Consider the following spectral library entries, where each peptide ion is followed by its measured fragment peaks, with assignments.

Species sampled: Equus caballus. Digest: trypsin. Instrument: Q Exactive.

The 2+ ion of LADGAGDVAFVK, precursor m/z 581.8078
100.076	9	?
101.072	18	?
102.056	29	?
110.072	70	?
115.087	8	?
116.017	7	?
119.050	9	?
120.081	53	imm. F
129.066	14	?
129.103	74	y1-18
130.087	26	y1-17
133.043	27	?
133.061	14	?
136.076	84	?
141.066	24	?
145.098	15	?
147.113	42	y1
155.082	8	?
157.134	100	a2
159.077	20	?
167.093	14	?
173.056	18	?
173.093	11	?
175.119	12	?
178.064	9	?
185.092	6	?
185.129	40	b2
187.072	21	?
197.129	13	?
200.139	7	?
207.113	8	?
212.103	20	?
215.139	30	?
219.149	7	?
221.092	9	?
226.155	9	?
237.123	14	?
240.135	8	?
244.093	26	internal-ADG
244.166	21	?
246.182	16	y2
265.119	7	?
269.125	7	?
272.124	8	internal-GDV
276.065	6	?
286.140	9	internal-DVA
300.156	8	b3
301.115	9	internal-DGAG
326.171	7	?
343.161	12	internal-AGDV
350.135	8	?
393.250	20	y3
398.131	6	?
416.142	11	?
464.288	20	y4
490.230	6	?
563.288	16	?
563.355	16	y5
586.246	9	?
634.323	7	?
735.404	21	y7
863.465	14	y9
978.491	18	y10
1049.527	8	y11
ID confidence: 0.99

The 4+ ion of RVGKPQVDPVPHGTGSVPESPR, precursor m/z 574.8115
102.056	11	imm. E
110.072	82	imm. H
112.087	12	imm. R-17
115.087	26	?
116.071	12	?
129.103	26	?
133.043	15	?
136.076	14	?
147.113	15	?
158.093	15	y1-17
166.061	25	?
169.134	23	internal-PV-28
175.119	15	y1
195.113	11	?
197.129	10	internal-PV
202.083	13	?
207.125	25	internal-PH-28
226.119	25	internal-PQ
227.103	12	internal-PE
230.078	16	?
235.119	47	internal-PH
237.135	13	?
255.146	21	y2-17
278.190	12	?
284.172	15	?
293.154	23	y5^2
313.199	12	b3
325.192	20	b6-17^2
330.225	18	?
342.177	10	y3-17
359.204	32	y3
360.727	11	?
369.243	26	?
374.727	12	b7-17^2
383.240	24	b7^2
432.242	10	b8-17^2
440.215	13	internal-PQVD
440.754	75	b8^2
441.294	27	b4
456.925	11	?
476.210	13	?
488.247	16	y4
489.281	33	b9^2
507.305	14	?
524.818	22	?
532.288	11	?
532.622	13	?
538.815	78	b10^2
552.325	13	?
562.228	13	?
562.276	14	y11^2
567.271	25	?
585.300	100	y5
591.237	12	?
610.806	13	y12^2
622.333	12	?
684.369	11	y6
828.422	24	y8
880.502	23	b8
921.554	14	?
929.470	22	y9
986.492	51	y10
1124.554	11	?
1220.605	16	y12
ID confidence: 0.99